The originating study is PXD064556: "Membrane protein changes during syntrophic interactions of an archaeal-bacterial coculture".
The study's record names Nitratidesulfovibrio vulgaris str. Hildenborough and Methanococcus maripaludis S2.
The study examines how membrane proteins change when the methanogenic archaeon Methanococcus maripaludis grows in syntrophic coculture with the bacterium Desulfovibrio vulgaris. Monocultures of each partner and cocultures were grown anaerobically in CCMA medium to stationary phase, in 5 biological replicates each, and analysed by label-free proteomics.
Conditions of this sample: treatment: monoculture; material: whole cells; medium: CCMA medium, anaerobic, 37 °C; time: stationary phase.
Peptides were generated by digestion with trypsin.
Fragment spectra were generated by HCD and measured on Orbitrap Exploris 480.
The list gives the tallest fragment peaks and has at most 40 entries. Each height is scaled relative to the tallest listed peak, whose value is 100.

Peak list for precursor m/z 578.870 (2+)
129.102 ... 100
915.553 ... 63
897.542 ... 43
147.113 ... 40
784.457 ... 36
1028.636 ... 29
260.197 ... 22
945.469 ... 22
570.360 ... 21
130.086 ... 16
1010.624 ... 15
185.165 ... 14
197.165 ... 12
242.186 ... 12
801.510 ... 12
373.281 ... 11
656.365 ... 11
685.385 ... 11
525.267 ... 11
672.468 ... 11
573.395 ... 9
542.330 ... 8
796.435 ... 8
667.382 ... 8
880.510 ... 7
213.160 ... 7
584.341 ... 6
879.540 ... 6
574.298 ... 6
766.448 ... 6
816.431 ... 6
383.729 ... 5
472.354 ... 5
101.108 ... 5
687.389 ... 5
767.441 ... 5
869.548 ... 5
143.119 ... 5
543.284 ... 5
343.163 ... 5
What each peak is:
- 147.113: y1 +K
- 260.197: y2 +I
- 373.281: y3 +L
- 472.354: y4 +V
- 573.395: y5 +T
- 672.468: y6 +V
- 801.510: y7 +E
- 915.553: y8 +N
- 1028.636: y9 +I
- 242.186: b2 +KI
- 584.341: b5 +NEV
- 685.385: b6 +T
- 784.457: b7 +V
- 897.542: b8 +L
- 1010.624: b9 +I
- 129.102: y1-H2O
- 130.086: y1-NH3
- 667.382: b6-H2O
- 766.448: b7-H2O
- 383.729: b7-H2O++
- 879.540: b8-H2O
- 880.510: b8-NH3
- 101.108: a1
- 869.548: a8
- 570.360: prec-NH3++
- 185.165: internal VL-CO
- 213.160: internal VL
- 343.163: internal NEV
Peptide matches:
1) KINEVTVLIK [0.99]
Modifications: none
Formula: C53H97N13O15
Backbone bonds with an ion: 9 of 9
Measured neutral mass: 1155.725 Da